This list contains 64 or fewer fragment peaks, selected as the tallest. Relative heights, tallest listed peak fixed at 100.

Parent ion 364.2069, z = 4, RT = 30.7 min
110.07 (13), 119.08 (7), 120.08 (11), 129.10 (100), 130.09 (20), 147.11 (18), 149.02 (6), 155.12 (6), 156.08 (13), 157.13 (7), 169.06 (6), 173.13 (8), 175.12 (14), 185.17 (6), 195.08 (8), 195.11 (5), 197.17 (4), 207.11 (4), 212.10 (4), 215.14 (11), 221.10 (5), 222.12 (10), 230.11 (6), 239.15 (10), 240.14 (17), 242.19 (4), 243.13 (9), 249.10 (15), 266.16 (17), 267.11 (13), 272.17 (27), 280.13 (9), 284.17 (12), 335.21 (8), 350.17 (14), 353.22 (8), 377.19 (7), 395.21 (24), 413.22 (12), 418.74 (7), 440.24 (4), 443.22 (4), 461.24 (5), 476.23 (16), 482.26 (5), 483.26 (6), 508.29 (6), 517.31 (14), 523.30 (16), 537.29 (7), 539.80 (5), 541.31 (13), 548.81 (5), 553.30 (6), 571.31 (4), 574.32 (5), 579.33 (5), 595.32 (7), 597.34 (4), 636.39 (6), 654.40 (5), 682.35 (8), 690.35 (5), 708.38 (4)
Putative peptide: TQKLEEALKEHK 99%
Calculated mass: 1452.7936 Da
Mass error: +3.3 ppm
Matched intensity: 45%
Bonds covered: 7 of 11
Protein match: Cilia- and flagella-associated protein 52 (CFAP52, Q8N1V2)
Observed mass: 1452.798 Da
Matched peaks: 110.07: immonium H, 129.10: y1-H2O, 130.09: y1-NH3, 147.11: y1, 207.11: y3++, 212.10: b2-H2O, 230.11: b2, 266.16: y2-H2O, 284.17: y2, 395.21: y3-H2O, 413.22: y3, 418.74: y7-H2O++, 443.22: int LEEA, 483.26: y8-H2O++, 508.29: int LKEH, 523.30: y4-H2O, 539.80: y9-H2O++, 541.31: y4, 548.81: y9++, 636.39: y5-H2O, 654.40: y5

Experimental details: Sample source (organism): Homo sapiens. Ion dissociation was performed by HCD.